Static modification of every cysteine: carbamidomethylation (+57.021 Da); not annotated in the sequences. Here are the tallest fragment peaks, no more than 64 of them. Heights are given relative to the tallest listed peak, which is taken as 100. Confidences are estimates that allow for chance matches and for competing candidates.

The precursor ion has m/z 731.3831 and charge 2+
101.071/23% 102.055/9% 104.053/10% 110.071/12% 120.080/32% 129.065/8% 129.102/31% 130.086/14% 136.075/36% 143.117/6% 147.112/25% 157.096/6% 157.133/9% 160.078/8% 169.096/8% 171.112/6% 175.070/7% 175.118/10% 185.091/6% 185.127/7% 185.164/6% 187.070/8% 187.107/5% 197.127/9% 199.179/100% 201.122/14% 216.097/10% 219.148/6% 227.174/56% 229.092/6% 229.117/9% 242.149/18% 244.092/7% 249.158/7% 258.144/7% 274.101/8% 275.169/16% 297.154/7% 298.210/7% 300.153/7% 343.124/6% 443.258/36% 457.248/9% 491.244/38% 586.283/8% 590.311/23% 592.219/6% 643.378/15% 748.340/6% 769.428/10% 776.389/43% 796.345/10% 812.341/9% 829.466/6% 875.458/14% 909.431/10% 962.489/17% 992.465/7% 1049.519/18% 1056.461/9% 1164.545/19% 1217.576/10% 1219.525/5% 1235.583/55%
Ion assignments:
147.112  y_1 +K
275.169  y_3 +GA
491.244  y_5 +SE
590.311  y_6 +V
776.389  y_7 +W
875.458  y_8 +V
962.489  y_9 +S
1049.519  y_10 +S
1164.545  y_11 +D
1235.583  y_12 +A
227.174  b_2 +LL
298.210  b_3 +A
129.102  y_1-H2O
130.086  y_1-NH3
201.122  y_2-NH3
258.144  y_3-NH3
1217.576  y_12-H2O
199.179  a_2
101.071  int(GA-CO)
129.065  int(GA)
157.133  int(LA-CO)
169.096  int(SV-H2O)
175.070  int(SS)
185.127  int(LA)
187.070  int(AD)
187.107  int(SV)
274.101  int(ADS)
300.153  int(LAD)
102.055  immonium E
Candidates, best first:
1. LLADSSVWVSEGAK, 0.99
Precursor mass error: +0.4 ppm
Bond coverage: 10 of 13
Organism: Sparus aurata
Stretches of unproven order: S10-E11, G12-A13

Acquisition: The sample under study is from Sparus aurata. Sample conditions: material: skin mucus; treatment: hypoxia. Digestion protease: trypsin. Instrument used: Q Exactive.